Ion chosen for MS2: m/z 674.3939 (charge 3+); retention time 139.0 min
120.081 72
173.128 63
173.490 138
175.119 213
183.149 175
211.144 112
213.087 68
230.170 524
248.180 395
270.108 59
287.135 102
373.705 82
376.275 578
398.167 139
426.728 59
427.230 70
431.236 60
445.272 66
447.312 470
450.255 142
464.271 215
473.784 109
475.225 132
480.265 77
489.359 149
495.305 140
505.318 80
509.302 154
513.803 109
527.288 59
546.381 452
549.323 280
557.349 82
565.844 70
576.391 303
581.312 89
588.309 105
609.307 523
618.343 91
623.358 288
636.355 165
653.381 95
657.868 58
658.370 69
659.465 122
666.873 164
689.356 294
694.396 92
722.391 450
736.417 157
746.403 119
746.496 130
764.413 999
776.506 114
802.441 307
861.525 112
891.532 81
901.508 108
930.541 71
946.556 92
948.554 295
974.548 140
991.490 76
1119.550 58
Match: [+229.1629]-YGVSQPLVSN[+0.9840]SIVAK[+229.1629] 99%
Modifications: a TMT 6/10/11-plex tag on the N-terminus, deamidation on N10 and a TMT 6/10/11-plex tag on K15
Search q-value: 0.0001
Precursor neutral mass: 2020.160 Da
Residues whose order the peaks leave open: Y1-G2, P6-L7
Assignments: 230.170 [intact tag], 376.275 [y1], 447.312 [y2], 450.255 [b2], 546.381 [y3], 549.323 [b3], 618.343 [b4-H2O], 636.355 [b4], 659.465 [y4], 736.417 [a5], 746.403 [b5-H2O], 746.496 [y5], 764.413 [b5], 861.525 [y6], 930.541 [y7-H2O], 946.556 [a7], 948.554 [y7], 974.548 [b7]

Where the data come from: Organism(s): Sus scrofa domesticus. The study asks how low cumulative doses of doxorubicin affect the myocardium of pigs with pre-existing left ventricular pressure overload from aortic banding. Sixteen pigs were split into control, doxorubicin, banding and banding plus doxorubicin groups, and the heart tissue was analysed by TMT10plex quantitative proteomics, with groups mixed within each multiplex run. Recorded for this sample: strain: Large White; material: myocardial tissue. Digestion protease: trypsin. Mass spectrometer Orbitrap Fusion, fragmentation HCD.